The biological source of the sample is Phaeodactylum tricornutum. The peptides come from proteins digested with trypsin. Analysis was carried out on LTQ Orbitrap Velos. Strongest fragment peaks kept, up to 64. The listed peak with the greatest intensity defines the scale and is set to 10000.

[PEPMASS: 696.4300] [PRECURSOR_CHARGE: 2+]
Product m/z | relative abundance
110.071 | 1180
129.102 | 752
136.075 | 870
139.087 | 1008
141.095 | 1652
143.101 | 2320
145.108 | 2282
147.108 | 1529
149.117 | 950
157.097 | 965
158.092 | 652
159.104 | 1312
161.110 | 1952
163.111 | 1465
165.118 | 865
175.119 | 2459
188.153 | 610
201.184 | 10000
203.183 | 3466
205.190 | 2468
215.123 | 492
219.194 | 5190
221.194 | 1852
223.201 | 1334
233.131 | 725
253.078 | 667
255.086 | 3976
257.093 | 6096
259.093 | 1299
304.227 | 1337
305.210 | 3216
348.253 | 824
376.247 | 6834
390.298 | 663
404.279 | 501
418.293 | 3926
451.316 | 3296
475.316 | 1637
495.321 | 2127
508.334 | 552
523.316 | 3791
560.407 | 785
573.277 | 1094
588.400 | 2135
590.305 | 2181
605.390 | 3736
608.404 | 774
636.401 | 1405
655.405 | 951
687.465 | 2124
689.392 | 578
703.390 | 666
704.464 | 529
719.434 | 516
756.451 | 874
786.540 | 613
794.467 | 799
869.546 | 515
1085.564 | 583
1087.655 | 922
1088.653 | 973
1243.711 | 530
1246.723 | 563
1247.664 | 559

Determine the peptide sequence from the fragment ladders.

The precursor is at m/z 696.4300, its charge is 2+, and its neutral mass is 1390.845 Da.

y-ion ladder, read starting at the C-terminus, from H2O plus a proton (19.018):
y1 451.316: +432.298 = K(+304.21)
y3 655.405: +204.089 = possibly F + G (order not shown)
y4 756.451: +101.046 = T
The gap from the last y ion to the whole peptide (MH+) is 635.40, which corresponds to a gap, not read here

The b series is read from the N-terminus and starts from a proton (1.007):
b1 376.247: +375.240 = A with the terminal +304.21
b2 523.316: +147.069 = F
b3 636.401: +113.085 = L/I
b5 794.467: +158.066 = possibly A + S, or G + T (order not shown)
From the end of the b ladder to the whole peptide (MH+, less water): 579.38 = possibly F + K(+304.21) (order not shown)

Joining the ladders at b 794.467 and y 655.405: 57.01 = G
Joining the ladders at b 794.467 and y 451.316: 147.08 = F

The matched peptide reads [+304.2054]-AFLTGFK[+304.2054] and has a calculated mass of 1390.843 Da. The masses do not tell L from I, so that choice is not read from the ladders.

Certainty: high
Ion assignments: 305.21 intact tag, 348.25 a1, 376.25 b1, 451.32 y1, 495.32 a2, 523.32 b2, 608.40 a3, 636.40 b3, 655.41 y3, 719.43 b4-18, 756.45 y4, 794.47 b5